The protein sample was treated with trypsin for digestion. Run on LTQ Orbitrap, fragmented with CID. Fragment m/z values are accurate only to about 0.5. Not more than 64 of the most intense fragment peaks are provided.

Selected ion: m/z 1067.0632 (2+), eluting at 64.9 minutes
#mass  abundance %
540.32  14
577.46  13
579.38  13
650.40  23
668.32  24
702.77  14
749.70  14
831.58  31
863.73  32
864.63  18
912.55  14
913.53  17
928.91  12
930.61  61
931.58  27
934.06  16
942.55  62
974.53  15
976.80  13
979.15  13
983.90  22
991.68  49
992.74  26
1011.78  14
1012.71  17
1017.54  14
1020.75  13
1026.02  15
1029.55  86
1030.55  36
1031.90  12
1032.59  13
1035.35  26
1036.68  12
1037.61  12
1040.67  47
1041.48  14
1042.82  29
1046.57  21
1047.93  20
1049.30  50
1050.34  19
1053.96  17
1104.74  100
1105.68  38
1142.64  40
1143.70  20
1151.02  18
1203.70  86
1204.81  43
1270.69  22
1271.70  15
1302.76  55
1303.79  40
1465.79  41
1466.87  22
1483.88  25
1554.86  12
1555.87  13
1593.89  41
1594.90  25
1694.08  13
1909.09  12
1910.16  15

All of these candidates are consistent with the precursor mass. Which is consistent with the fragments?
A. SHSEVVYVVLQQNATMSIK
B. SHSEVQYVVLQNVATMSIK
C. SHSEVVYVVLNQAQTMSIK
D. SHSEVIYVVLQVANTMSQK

SHSEVQYVVLQNVATMSIK, candidate B. Matching the b and y ions to the spectrum gives 8 for A, 20 for B, 6 for C and 3 for D.

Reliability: fairly high
Peak identities:
1104.74 y10
1203.70 y11
1029.55 b9
930.61 b8
1302.76 y12
991.68 y9
1204.81 y11 M+1
1593.89 y14
1465.79 y13
1142.64 b10
1303.79 y12 M+1
1105.68 y10 M+1
1030.55 b9 M+1
863.73 y8
831.58 b7
931.58 b8 M+1
992.74 y9 M+1
1483.88 b13
1594.90 y14 M+1
668.32 b6
650.40 y6 or b6-H2O
1270.69 b11
1466.87 y13 M+1
1143.70 b10 M+1
864.63 y8 M+1
913.53 b8-NH3
1271.70 b11 M+1
974.53 y9-NH3
1910.16 y17 M+1
749.70 y7
540.32 b5
912.55 b8-H2O
579.38 y5
1555.87 b14 M+1
1909.09 y17
1554.86 b14